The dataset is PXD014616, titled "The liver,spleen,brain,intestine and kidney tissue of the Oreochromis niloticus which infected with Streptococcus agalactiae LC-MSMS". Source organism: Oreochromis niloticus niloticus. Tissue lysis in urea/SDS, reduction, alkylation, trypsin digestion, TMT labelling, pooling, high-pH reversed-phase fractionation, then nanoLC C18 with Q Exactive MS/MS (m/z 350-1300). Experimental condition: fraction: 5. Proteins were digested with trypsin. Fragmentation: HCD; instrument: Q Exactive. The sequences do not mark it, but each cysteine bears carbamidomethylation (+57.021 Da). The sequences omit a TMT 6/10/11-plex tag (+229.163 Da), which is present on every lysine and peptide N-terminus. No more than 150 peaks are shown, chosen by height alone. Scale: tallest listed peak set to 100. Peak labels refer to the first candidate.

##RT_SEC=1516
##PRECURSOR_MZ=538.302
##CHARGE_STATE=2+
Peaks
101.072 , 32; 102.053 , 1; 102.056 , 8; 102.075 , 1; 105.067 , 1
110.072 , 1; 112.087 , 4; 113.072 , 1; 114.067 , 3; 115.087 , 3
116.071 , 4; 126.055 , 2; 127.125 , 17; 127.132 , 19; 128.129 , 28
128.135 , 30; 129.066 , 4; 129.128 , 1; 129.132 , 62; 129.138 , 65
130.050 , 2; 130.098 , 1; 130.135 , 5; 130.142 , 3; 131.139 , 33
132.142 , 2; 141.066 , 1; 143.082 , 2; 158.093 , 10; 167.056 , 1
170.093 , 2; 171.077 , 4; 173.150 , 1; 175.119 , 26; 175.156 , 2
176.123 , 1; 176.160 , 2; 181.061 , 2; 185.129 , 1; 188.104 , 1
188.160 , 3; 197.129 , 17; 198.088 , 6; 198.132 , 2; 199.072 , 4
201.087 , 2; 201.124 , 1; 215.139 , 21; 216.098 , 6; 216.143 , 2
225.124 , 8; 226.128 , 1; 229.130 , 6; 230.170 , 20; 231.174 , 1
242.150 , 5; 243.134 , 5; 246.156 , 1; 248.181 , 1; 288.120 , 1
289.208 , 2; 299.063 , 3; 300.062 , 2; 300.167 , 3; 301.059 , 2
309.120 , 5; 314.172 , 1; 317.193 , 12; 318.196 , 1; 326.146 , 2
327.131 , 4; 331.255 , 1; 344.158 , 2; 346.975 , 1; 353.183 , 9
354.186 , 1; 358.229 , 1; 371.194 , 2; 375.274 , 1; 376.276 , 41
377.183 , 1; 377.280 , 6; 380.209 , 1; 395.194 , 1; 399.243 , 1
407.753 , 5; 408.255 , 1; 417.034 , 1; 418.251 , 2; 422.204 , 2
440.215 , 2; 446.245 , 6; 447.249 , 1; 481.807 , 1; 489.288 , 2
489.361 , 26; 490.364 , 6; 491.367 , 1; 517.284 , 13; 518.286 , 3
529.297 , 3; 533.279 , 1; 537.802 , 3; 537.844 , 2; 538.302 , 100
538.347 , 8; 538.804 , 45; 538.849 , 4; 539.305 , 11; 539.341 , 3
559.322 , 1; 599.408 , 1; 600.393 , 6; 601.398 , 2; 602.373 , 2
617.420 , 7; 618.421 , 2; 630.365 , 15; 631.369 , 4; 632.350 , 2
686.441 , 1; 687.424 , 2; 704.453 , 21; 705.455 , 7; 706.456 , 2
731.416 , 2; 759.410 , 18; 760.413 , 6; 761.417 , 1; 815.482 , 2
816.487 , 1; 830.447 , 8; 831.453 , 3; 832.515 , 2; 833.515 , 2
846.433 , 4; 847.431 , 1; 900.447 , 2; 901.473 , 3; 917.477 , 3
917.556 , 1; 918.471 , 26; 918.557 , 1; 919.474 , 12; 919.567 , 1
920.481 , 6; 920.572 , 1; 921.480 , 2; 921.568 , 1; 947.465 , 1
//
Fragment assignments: 175.119 is y1 +R; 246.156 is y2 +A; 317.193 is y3 +A; 559.322 is y5 +LE; 380.209 is y7++ +EA; 446.245 is b2 +SE; 517.284 is b3 +A; 630.365 is b4 +L; 759.410 is b5 +E; 830.447 is b6 +A; 158.093 is y1-NH3; 229.130 is y2-NH3; 300.167 is y3-NH3; 289.208 is a1; 418.251 is a2; 489.288 is a3; 602.373 is a4; 731.416 is a5; 529.297 is p-H2O++; 538.302 is p++; 314.172 is internal EAL; 102.056 is imm. E; 112.087 is imm. R-NH3; 230.170 is intact tag; 127.125 is tag reporter; 127.132 is tag reporter; 128.129 is tag reporter; 128.135 is tag reporter; 129.128 is tag reporter; 129.132 is tag reporter; 129.138 is tag reporter; 130.135 is tag reporter; 130.142 is tag reporter; 131.139 is tag reporter; 132.142 is tag reporter iso1; 176.123 is y1 iso1; 231.174 is intact tag iso1; 318.196 is y3 iso1; 447.249 is b2 iso1; 518.286 is b3 iso1; 538.804 is p++ iso1; 539.305 is p++ iso2; 631.369 is b4 iso1; 760.413 is b5 iso1; 761.417 is b5 iso2; 831.453 is b6 iso1
Possible peptides:
- SEALEAAR (90%)
- SLAEEAAR (5%)
PTMs: only the fixed ones; Monoisotopic mass: 1074.5872 Da; Explained intensity: 58%; Backbone bonds with an ion: 7 of 7